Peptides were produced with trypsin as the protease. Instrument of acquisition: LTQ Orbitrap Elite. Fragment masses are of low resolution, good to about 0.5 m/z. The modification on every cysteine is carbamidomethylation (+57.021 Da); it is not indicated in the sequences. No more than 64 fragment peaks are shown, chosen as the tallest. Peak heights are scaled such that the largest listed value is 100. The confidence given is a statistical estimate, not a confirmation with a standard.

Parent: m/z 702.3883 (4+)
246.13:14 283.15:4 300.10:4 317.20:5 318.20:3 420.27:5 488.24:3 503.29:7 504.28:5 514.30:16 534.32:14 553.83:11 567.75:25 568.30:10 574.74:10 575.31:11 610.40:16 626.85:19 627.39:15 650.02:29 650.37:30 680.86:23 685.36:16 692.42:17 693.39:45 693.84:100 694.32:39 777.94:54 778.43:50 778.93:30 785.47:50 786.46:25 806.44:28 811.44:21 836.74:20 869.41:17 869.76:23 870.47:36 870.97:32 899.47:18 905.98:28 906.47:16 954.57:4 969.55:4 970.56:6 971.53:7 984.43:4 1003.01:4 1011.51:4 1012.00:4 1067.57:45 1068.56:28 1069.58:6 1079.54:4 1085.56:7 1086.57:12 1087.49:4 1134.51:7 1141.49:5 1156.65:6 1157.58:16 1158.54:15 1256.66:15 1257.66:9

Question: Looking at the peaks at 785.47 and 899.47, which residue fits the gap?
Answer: Gap of 114.00 observed, consistent with residue mass 114.04 for asparagine (N).

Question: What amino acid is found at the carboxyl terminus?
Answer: Arginine, symbol R.

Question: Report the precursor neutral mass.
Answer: Result 2805.524 Da; calc: (m/z − 1.00728) × 4.

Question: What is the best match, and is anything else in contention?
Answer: LRREGQVPAVLYGDGKPANPLSLEAR (confidence 99%)

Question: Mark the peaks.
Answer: y2 = 246.13, b7^2 = 420.27, y4 = 488.24, y10^2 = 534.32, b10^2 = 553.83, y16^3 = 567.75, y5 = 575.31, b11^2 = 610.40, y12^2 = 626.85, b14^2 = 777.94, y7 = 785.47, y7 iso1 = 786.46, b15^2 = 806.44, a7 or b23^3 = 811.44, b16^2 = 870.47, y8 = 899.47, b18^2 = 954.57, y9 = 970.56, y19^2 = 984.43, b19^2 = 1011.51, y10 = 1067.57, y10 iso1 = 1068.56

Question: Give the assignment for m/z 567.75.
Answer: m/z: 567.75 | Ion: y16^3 | Description: the last 16 residues (LYGDGKPANPLSLEAR), charge 3+

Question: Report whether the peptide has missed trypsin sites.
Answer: No cut occurred after R2 and R3, so the count is 2.

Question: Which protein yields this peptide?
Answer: Large ribosomal subunit protein bL25 (rplY, A0A1E7YQ68), residues 24 to 49.

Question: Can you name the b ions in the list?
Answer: b7, b10, b11, b14, b15, b16, b18 and b19.